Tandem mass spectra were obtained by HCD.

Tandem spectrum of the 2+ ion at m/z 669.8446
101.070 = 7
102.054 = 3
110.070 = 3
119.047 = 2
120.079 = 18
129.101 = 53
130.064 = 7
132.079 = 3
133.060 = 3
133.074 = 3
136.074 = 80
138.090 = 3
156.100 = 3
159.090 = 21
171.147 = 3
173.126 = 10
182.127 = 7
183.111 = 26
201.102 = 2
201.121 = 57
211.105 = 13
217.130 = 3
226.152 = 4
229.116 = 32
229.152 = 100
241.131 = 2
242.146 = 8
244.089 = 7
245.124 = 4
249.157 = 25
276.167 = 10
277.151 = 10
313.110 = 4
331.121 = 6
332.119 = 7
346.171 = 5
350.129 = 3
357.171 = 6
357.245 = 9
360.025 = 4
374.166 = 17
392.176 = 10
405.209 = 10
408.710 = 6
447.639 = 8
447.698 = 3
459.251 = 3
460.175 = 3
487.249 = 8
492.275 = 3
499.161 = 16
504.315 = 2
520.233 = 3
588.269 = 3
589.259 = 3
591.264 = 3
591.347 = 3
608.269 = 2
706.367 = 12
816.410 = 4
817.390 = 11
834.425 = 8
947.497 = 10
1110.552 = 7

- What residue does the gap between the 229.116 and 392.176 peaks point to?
  The distance between the peaks is 163.060, which fits the residue mass of tyrosine (Y), 163.063.

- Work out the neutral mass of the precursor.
  1337.675 Da, from (m/z − 1.00728) × 2.

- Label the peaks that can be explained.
  y2	229.152
y3	357.245
y4	504.315
y5	591.347
y6	706.367
y7	834.425
y8	947.497
b2	229.116
b3	392.176
y7-H2O	816.410
y7-NH3	817.390
y7-H2O(2+)	408.710
b2-H2O	211.105
b3-H2O	374.166
b4-H2O	487.249
a1	102.054
a2	201.121
int. KP	226.152
int. LQ	242.146
int. QD	244.089
int. YL-CO	249.157
int. FK	276.167
int. YL	277.151
int. QDS-H2O	313.110
int. QDS	331.121
int. DSF-H2O	332.119
int. DSF	350.129
int. LQD	357.171
int. YLQ	405.209
int. YLQD	520.233
imm Q	101.070
imm F	120.079
imm Y	136.074

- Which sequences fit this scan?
  EVYLQDSFKPL
Confidence in the match: 0.99

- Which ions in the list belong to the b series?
  b2 and b3.

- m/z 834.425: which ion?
  m/z 834.425 = y7; the last 7 residues (QDSFKPL), charge 1+.